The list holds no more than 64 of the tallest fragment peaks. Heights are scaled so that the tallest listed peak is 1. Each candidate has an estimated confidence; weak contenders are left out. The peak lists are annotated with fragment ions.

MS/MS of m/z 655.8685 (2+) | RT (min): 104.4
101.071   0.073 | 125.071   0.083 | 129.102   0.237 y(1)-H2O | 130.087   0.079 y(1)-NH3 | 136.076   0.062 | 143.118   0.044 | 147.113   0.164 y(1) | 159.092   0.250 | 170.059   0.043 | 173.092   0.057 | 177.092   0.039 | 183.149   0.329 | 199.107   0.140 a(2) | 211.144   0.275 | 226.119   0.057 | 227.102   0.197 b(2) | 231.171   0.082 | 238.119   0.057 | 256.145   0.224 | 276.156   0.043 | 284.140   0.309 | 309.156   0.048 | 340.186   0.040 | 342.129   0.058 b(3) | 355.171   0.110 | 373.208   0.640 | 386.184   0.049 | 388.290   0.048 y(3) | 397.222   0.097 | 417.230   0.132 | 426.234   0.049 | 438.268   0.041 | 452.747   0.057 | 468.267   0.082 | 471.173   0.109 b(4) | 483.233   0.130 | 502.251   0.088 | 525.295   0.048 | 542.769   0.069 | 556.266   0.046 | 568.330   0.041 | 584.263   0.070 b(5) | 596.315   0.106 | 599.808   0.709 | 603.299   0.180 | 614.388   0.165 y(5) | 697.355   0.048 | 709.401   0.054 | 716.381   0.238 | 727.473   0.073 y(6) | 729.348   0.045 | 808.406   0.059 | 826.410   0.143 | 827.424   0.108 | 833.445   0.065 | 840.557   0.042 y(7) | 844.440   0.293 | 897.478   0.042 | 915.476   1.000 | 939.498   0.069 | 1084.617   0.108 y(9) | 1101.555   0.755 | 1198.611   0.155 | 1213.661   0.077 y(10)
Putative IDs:
- PEDEILPELKK 90%
Modified residues: none; Molecular formula: C59H99N13O20; Calculated mass: 1309.7129 Da; Precursor mass error: +7.3 ppm; Share of listed intensity explained: 17%; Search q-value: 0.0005; From protein: Small ribosomal subunit protein uS2m (MRP4, P32902); Organism: Saccharomyces cerevisiae; Neutral mass: 1309.722 Da; Residues the ladder does not order: P7-E8, L9-K10

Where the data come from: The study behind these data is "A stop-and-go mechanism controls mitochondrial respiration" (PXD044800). Derived from Saccharomyces cerevisiae. Sample conditions: material: mitochondria. Digestion protease: trypsin. Mass spectrometer: Orbitrap Exploris 480.